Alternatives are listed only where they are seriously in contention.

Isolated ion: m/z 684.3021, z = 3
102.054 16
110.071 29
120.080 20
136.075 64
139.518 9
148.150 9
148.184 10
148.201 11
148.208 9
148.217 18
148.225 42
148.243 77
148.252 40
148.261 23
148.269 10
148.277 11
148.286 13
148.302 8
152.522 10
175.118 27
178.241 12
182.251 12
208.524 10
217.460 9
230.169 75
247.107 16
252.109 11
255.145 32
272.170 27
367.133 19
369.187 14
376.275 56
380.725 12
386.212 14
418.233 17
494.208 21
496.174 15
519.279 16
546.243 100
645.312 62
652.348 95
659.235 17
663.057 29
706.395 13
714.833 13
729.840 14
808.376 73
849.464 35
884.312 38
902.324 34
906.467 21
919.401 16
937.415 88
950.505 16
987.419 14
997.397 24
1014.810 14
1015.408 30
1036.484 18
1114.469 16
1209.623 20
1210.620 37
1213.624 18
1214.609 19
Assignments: 175.118 is y1, 272.170 is y2, 386.212 is y3, 546.243 is y4, 645.312 is y5, 808.376 is y6, 937.415 is y7, 1036.484 is y8, 902.324 is b7, 1015.408 is b8, 1114.469 is b9, 255.145 is y2-NH3, 369.187 is y3-NH3, 919.401 is y7-H2O, 884.312 is b7-H2O, 997.397 is b8-H2O, 102.054 is a1, 987.419 is a8, 252.109 is internal HN, 367.133 is internal HND, 496.174 is internal EHND, 110.071 is imm H, 136.075 is imm Y
Peptide call: ENYEHNDLVEYVC(+57.02)NPR
Probability: 0.99
PTMs: carbamidomethylation on C13; Formula: C87H127N25O31S; Theoretical neutral mass: 2049.8851 Da; Share of listed intensity explained: 46%; Bond coverage: 9 of 15; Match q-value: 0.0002; Protein match: Sushi domain-containing protein (CFH, A0ABI7ZF47); Location: 646-661; Residues the ladder does not order: E1-D7

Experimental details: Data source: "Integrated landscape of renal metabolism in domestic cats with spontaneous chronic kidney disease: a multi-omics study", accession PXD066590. The material is from Felis catus. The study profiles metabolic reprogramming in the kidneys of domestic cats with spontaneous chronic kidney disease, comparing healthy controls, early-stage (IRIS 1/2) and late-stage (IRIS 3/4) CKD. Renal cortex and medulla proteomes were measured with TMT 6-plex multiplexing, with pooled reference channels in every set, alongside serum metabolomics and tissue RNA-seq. Experimental condition: material: kidney cortex. Protease used: trypsin. Measured on Orbitrap Fusion Lumos.